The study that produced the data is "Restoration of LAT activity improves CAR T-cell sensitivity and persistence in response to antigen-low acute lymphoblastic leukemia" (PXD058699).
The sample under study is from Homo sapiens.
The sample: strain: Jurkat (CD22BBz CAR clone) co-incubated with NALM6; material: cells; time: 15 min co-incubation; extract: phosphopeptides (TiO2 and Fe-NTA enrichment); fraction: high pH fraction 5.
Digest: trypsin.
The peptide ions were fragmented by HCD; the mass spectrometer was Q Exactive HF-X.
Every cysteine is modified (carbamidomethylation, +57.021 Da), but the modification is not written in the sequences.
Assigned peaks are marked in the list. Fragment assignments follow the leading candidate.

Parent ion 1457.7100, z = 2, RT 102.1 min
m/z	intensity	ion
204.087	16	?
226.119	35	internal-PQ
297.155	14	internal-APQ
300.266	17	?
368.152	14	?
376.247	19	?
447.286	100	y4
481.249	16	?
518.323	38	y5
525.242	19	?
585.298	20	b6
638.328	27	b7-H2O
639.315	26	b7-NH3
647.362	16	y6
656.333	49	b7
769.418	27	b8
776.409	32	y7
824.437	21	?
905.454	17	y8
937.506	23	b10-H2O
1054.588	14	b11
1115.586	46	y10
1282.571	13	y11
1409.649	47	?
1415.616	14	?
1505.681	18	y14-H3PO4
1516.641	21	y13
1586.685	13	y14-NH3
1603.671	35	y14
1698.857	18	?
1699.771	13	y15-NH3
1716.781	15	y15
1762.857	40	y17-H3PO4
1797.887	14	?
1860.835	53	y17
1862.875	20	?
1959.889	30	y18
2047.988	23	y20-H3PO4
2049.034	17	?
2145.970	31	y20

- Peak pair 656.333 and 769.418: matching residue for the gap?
  Peak-to-peak difference 113.085; matches leucine or isoleucine (L/I), residue mass 113.084.

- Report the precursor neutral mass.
  Neutral mass = 2 × (m/z − 1.00728) = 2913.405 Da.

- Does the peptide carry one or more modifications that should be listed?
  Yes, oxidation on M17, phosphorylation on S18 and a SILAC label on K28.

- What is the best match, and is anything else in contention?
  LSAQGQAISVVGSLSSM[Oxidation]S[Phospho]PLEEEAPQAK[Label:2H(4)], strong, 95%

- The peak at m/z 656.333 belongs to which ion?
  m/z 656.333 is b7: the first 7 residues (LSAQGQA), charge 1+.

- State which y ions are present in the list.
  y4, y5, y6, y7, y8, y10, y11, y13, y14, y15, y17, y18 and y20.

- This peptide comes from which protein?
  Symplekin (SYMPK, Q92797), residues 493 to 520.

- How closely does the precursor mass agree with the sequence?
  From the calculated m/z, 1457.7063, an error of +2.5 ppm follows.